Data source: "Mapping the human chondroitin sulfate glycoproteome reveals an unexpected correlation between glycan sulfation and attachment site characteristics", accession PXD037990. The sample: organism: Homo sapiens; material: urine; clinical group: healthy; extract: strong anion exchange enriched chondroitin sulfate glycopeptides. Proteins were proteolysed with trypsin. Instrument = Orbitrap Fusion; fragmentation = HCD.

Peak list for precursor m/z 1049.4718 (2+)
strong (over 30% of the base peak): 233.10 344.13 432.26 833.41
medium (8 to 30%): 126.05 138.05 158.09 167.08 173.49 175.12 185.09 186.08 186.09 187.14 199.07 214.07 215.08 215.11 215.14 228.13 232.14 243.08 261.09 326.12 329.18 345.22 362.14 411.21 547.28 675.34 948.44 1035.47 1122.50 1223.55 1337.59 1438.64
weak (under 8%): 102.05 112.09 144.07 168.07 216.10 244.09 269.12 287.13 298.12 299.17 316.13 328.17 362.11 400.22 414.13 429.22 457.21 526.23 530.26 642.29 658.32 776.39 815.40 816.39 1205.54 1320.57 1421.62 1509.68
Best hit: EMTLNATNTSSDGTQDSIGR
Posterior probability: 0.99
PTMs: none
Molecular formula: C81H136N26O37S
Calculated monoisotopic mass: 2096.9280 Da
Intensity explained: 77%
Precursor neutral mass: 2096.929 Da
Identified fragments: 175.12 y1, 232.14 y2, 345.22 y3, 432.26 y4, 547.28 y5, 675.34 y6, 776.39 y7, 833.41 y8, 948.44 y9, 1035.47 y10, 1122.50 y11, 1223.55 y12, 1337.59 y13, 1438.64 y14, 1509.68 y15, 261.09 b2, 362.14 b3, 158.09 y1-NH3, 215.11 y2-NH3, 530.26 y5-NH3, 658.32 y6-NH3, 815.40 y8-H2O, 1205.54 y12-H2O, 1320.57 y13-NH3, 1421.62 y14-NH3, 243.08 b2-H2O, 344.13 b3-H2O, 457.21 b4-H2O, 642.29 b6-H2O, 102.05 a1, 233.10 a2, 186.09 internal-NA, 187.14 internal-TL-CO, 215.14 internal-TL, 216.10 internal-TN, 228.13 internal-LN, 244.09 internal-QD, 269.12 internal-NAT-H2O, 287.13 internal-NAT, 299.17 internal-LNA, 329.18 internal-TLN, 400.22 internal-TLNA, 112.09 immonium R-NH3